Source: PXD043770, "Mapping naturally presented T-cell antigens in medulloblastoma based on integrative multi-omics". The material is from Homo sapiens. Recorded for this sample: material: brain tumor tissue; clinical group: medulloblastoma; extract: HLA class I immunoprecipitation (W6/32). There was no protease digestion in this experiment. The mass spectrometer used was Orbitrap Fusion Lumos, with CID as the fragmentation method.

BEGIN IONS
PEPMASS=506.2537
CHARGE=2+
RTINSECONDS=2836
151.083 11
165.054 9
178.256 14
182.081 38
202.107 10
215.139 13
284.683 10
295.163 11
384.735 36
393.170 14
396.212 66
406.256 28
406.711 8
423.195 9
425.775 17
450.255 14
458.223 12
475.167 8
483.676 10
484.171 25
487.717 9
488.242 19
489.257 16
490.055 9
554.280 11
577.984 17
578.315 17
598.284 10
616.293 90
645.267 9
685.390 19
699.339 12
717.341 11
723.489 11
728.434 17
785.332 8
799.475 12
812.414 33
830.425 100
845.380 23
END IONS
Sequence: LTDQGTTLY [firm, 99%]
Modifications: none | Error: +0.8 ppm | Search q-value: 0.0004 | Protein match: Collagen alpha-1(XII) chain (COL12A1, Q99715) | Observed mass: 1010.493 Da | Residues the ladder does not order: L1-T2, D3-Q4, G5-T6
Assigned peaks: {"830.43": "b(8)", "616.29": "b(6)", "396.21": "y(3)", "182.08": "y(1)", "812.41": "b(8)-H2O", "215.14": "b(2)", "458.22": "b(4)", "295.16": "y(2)", "554.28": "y(5)", "717.34": "b(7)", "598.28": "b(6)-H2O"}